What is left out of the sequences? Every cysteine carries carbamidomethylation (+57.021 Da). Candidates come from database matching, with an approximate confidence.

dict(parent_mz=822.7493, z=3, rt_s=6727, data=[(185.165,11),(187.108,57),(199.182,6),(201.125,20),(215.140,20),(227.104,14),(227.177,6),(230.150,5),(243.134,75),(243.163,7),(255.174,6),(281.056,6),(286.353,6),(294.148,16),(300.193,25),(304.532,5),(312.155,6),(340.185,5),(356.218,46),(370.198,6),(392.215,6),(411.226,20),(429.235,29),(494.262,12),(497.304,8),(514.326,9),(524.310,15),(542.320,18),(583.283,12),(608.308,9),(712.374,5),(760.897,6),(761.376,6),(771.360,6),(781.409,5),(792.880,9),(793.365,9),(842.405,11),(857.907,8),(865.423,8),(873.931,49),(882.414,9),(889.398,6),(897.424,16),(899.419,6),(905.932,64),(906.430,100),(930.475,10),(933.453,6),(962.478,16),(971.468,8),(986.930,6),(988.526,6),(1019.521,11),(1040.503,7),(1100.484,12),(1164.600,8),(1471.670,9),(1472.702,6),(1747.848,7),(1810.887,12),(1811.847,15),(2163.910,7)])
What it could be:
  SVLELIPELN(deam)EKEEAYNSLM(ox)K (confidence 0.40)
  SVLELIPELNEKEEAYNSLM(ox)K picked at isotope +1 (confidence 0.35)
The 1 Da shift has two readings: isotope or deamidation.
Marked peaks under the best match: {"906.430": "y15^2+", "243.134": "internal LE", "187.108": "b2", "356.218": "internal LEL", "429.235": "b4", "300.193": "b3", "201.125": "internal SL", "215.140": "internal LE-28", "411.226": "b4-18", "542.320": "b5", "294.148": "y2", "897.424": "y15-18^2+", "524.310": "b5-18", "1811.847": "y15", "227.104": "internal PE", "1100.484": "y9", "494.262": "y4", "842.405": "y7", "1019.521": "y17^2+", "793.365": "y13^2+", "608.308": "y5", "514.326": "a5", "971.468": "y8", "857.907": "y14^2+", "1747.848": "y15-64", "227.177": "internal LI", "761.376": "y13-64^2+", "771.360": "y6", "199.182": "internal LI-28", "230.150": "y2-64", "340.185": "internal IPE"}

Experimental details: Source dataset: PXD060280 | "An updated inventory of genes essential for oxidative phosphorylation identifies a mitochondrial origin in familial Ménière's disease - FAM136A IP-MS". Sample origin: Homo sapiens. The proteins were cleaved with trypsin. The mass spectrometer used was Orbitrap Exploris 480, with HCD as the fragmentation method.